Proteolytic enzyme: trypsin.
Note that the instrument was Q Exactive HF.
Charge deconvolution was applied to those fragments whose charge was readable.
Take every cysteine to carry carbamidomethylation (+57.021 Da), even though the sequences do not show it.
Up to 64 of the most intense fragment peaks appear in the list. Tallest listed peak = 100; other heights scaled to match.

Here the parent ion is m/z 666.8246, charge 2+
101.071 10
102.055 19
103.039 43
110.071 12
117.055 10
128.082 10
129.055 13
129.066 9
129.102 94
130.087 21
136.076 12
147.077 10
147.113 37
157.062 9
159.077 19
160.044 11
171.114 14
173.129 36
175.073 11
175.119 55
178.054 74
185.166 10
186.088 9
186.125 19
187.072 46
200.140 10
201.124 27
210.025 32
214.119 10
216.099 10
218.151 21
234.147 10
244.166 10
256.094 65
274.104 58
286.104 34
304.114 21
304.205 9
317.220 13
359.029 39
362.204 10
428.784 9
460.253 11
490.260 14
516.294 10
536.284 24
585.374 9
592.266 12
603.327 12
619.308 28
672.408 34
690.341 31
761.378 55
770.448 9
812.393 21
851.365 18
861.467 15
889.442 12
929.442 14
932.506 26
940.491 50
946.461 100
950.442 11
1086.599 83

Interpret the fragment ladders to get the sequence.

With a charge of 2+, the precursor at m/z 666.8246 amounts to 1331.635 Da as a neutral molecule.

y-ion ladder, read starting at the C-terminus, from H2O plus a proton (19.018):
y1 147.113: +128.095 = K
y2 234.147: +87.034 = S
y3 362.204: +128.057 = Q
y4 490.260: +128.056 = Q
y5 619.308: +129.048 = E
y6 690.341: +71.033 = A
y7 761.378: +71.037 = A
y8 889.442: +128.064 = Q
y9 946.461: +57.019 = G
From: last y ion; to: whole peptide (MH+); difference: 386.18 = a stretch of undetermined residues

b series, read from the N-terminus, beginning at a proton (1.007):
b ion 187.072: +186.065 = a gap consistent with W, or A + D, or E + G
b ion 274.104: +87.032 = S

Joining the ladders at b 274.104 and y 946.461: 113.08 = L/I

Combined: (186.065 Da)SLGQAAEQQSK. These steps give only the mass of each gap. Leu and Ile weigh the same, so both are written L.

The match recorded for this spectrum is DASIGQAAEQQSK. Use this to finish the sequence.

186.065 = DA (calculated 186.064)
The whole peptide comes to 1331.632 Da, against 1331.635 measured.

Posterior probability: 99%
Explained peaks: y1 (147.11), y2 (234.15), y3 (362.20), y4 (490.26), y5 (619.31), y6 (690.34), y7 (761.38), y8 (889.44), y9 (946.46), b2 (187.07), b3 (274.10), y1-H2O (129.10), y1-NH3 (130.09), y9-NH3 (929.44), b3-H2O (256.09), a2 (159.08), Imm-Q (101.07), Imm-E (102.06)